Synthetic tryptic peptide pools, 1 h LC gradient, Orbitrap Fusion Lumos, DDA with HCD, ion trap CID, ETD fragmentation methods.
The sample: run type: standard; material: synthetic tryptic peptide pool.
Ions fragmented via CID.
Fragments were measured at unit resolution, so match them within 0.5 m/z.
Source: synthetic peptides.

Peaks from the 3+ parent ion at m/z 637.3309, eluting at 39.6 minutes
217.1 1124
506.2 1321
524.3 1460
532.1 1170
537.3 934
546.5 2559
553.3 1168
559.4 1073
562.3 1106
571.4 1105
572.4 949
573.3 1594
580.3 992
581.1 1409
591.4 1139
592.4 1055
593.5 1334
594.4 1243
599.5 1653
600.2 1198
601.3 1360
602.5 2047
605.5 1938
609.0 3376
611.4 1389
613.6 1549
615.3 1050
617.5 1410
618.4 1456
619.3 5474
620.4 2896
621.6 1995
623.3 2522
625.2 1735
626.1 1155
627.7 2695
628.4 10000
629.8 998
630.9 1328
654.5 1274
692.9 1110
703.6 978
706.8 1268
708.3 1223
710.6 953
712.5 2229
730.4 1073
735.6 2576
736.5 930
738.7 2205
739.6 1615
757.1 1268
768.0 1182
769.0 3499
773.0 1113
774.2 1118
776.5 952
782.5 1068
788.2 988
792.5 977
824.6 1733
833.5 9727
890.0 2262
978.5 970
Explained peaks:
611.4,y13++
769.0,y16++ +LDS
890.0,y18++ +LE
602.5,b5
776.5,b7 +SS
628.4,b12++
619.3,b12-H2O++
712.5,y8 or y15++
833.5,b8 or y17++
Sequence: MLELDSSGHLDGPGGAILK
Confidence: leaning
Alternative assignments: none close
Measured neutral mass: 1908.971 Da